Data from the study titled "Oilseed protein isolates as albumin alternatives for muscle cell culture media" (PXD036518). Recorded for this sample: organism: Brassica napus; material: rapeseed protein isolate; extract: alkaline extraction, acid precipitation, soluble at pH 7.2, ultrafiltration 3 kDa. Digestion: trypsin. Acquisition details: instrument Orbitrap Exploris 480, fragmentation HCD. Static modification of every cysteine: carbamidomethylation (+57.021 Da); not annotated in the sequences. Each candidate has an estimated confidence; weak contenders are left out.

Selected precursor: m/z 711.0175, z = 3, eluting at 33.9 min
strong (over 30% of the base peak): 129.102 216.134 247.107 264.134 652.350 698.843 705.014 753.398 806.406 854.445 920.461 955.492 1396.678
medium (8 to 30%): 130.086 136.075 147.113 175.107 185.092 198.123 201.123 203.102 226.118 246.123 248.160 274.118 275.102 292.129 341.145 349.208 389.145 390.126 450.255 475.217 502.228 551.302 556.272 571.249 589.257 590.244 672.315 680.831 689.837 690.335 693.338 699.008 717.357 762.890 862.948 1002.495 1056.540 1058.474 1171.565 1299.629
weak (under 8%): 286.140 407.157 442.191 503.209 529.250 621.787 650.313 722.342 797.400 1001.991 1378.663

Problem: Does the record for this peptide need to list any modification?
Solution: None to report.

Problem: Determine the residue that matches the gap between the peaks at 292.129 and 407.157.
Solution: A residue mass of 115.027, that of aspartate (D), matches the observed gap of 115.028.

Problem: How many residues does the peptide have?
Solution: Peptide length = 19 residues.

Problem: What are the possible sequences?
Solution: QYDISKPQDTTTTTTTTTK
Certainty: very strong, 99%
Not ruled out: none

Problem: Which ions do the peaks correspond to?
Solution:
- 129.102: y1-H2O
- 130.086: y1-NH3
- 136.075: imm Y
- 147.113: y1
- 175.107: y3++
- 185.092: internal TT-H2O
- 198.123: internal PQ-CO
- 201.123: internal IS
- 203.102: internal TT
- 216.134: internal SK
- 226.118: internal PQ
- 248.160: y2
- 264.134: a2
- 274.118: b2-H2O
- 275.102: b2-NH3
- 292.129: b2
- 341.145: internal PQD
- 349.208: y3
- 389.145: b3-H2O
- 390.126: b3-NH3
- 407.157: b3
- 442.191: internal PQDT
- 450.255: y4
- 502.228: b4-H2O
- 503.209: b4-NH3
- 529.250: b9-H2O++
- 551.302: y5
- 589.257: b5-H2O
- 590.244: b5-NH3
- 650.313: y12++
- 652.350: y6
- 690.335: y13-NH3++
- 698.843: y13++
- 705.014: parent-H2O+++
- 717.357: b6-H2O
- 753.398: y7
- 762.890: y14++
- 797.400: y15-H2O++
- 806.406: y15++
- 854.445: y8
- 862.948: y16++
- 920.461: y17++
- 955.492: y9
- 1001.991: y18++
- 1002.495: y18++ iso1
- 1056.540: y10
- 1058.474: b9-NH3
- 1171.565: y11
- 1299.629: y12
- 1396.678: y13

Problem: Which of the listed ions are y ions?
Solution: y1, y2, y3, y4, y5, y6, y7, y8, y9, y10, y11, y12, y13, y14, y15, y16, y17 and y18.

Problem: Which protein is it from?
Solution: Oleosin (DARMORV10_C04P47220.1, A0A816JS72, Brassica napus), residues 231 to 249; the same sequence is also encoded elsewhere (other genes: 3).

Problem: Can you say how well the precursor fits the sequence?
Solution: Theory gives m/z 711.0182; the error is then -1.0 ppm.